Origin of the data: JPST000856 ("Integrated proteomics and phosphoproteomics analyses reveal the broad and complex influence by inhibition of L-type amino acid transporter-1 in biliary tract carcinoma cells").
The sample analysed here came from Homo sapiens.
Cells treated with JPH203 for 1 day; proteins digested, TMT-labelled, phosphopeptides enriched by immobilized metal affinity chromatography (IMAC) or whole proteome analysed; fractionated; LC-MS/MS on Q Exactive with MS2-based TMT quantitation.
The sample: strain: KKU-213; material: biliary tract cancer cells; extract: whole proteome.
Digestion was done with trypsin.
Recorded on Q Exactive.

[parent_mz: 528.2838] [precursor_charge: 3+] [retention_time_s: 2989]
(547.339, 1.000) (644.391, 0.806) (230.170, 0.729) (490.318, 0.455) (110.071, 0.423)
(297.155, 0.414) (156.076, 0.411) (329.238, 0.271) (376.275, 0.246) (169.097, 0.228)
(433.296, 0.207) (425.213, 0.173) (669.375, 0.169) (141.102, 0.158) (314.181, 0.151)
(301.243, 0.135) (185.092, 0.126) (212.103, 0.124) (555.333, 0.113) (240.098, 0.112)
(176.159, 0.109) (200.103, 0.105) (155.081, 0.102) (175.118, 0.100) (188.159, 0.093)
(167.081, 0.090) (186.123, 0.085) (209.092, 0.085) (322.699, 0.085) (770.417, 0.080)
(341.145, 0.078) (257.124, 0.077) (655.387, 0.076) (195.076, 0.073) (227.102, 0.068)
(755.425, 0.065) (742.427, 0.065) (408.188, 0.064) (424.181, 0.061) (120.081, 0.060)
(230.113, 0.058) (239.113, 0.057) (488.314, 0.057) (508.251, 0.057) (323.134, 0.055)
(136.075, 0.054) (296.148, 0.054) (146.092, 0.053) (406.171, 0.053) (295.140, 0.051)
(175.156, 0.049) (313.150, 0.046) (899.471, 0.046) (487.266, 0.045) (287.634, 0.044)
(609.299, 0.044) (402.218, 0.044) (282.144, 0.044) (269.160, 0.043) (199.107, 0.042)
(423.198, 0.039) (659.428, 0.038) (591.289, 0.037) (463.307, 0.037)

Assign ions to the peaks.
y1+ at 376.275, y2+ at 433.296, y3+ at 490.318, y4+ at 547.339, y5+ at 644.391, y5++ at 322.699, b2+ at 185.092, b3+ at 282.144, b6+ at 609.299, y6-NH3+ at 755.425, b2-H2O+ at 167.081, b6-H2O+ at 591.289, PGG internal at 212.103, PAQ internal at 297.155, PAQQ internal at 425.213, cleaved tag at 230.170

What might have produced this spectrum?
1. (+42.01)-AAPAQQTTQPGGGK(+229.16)	0.99